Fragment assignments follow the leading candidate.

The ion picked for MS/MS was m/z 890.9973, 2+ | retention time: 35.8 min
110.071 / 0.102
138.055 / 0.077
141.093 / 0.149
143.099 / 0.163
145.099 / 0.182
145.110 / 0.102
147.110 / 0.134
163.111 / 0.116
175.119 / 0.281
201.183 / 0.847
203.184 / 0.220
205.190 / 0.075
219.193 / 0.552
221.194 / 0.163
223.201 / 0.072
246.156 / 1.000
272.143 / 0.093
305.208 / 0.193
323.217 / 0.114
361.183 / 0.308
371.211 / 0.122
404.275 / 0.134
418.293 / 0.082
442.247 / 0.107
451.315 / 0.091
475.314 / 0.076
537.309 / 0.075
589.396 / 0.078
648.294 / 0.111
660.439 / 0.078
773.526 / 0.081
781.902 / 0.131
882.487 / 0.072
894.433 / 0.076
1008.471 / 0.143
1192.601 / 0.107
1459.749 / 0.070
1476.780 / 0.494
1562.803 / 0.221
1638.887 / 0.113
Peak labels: 246.156 y2, 361.183 y3, 175.119 y1, 1008.471 y9, 648.294 y6, 1192.601 y11, 773.526 b5, 589.396 b3, 660.439 b4, 894.433 y8, 882.487 precursor-NH3²⁺
Shortlist:
#1 [iTRAQ8plex]-KGVAINFVTADDAR (low)
#2 K[iTRAQ8plex]GVAINFVTADDAR (low)
The peaks do not settle the modification site.
Measured neutral mass: 1779.980 Da

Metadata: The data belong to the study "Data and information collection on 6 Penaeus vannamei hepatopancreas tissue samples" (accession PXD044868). The sample was obtained from Penaeus vannamei. Sample conditions: material: hepatopancreas; treatment: white spot syndrome virus infection; time: 12 h post infection. The digestion used trypsin. Note that the instrument was Q Exactive HF.